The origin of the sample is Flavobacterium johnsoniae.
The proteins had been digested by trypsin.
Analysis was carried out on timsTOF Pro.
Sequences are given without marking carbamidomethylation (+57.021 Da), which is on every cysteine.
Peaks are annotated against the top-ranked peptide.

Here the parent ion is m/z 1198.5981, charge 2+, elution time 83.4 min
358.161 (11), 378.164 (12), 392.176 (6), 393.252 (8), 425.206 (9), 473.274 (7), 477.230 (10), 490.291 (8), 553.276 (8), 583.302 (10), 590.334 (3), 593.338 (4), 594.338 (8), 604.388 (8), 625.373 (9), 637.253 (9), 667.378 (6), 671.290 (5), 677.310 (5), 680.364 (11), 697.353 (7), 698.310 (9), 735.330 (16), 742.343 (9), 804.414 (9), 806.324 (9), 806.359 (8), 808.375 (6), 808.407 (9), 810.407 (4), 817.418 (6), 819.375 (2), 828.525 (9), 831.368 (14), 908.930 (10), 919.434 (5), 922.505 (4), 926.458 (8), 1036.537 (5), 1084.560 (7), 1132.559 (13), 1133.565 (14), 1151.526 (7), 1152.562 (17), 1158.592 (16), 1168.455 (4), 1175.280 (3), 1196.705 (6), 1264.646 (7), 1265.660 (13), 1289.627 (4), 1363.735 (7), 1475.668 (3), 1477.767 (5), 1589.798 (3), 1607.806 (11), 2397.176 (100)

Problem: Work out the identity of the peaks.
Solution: 593.338 = y5 | 680.364 = y6 +S | 808.407 = y7 +Q | 1036.537 = y9 +DL | 1264.646 = y11 +LD | 1363.735 = y12 +V | 1477.767 = y13 +N | 378.164 = b3 +DVY | 477.230 = b4 +V | 735.330 = b6 +EE | 806.359 = b7 +A | 919.434 = b8 +L | 1132.559 = b10 +NV | 1475.668 = b13 +LDD | 1133.565 = y10-H2O | 358.161 = internal VEE

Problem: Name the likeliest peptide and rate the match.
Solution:
* DVYVEEALNVLDDLQSPSYVK (prob. 99%)

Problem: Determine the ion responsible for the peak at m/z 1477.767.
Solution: The signal at m/z 1477.767 is annotated y13: the last 13 residues (NVLDDLQSPSYVK), charge 1+.

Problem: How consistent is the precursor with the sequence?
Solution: Calculated m/z 1198.5970 implies an error of +0.9 ppm.

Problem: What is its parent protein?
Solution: Carboxyl-terminal processing protease (SAMN05444388_101511, A0A1M5GQG6), residues 692 to 712.

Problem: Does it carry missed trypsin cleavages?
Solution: Zero.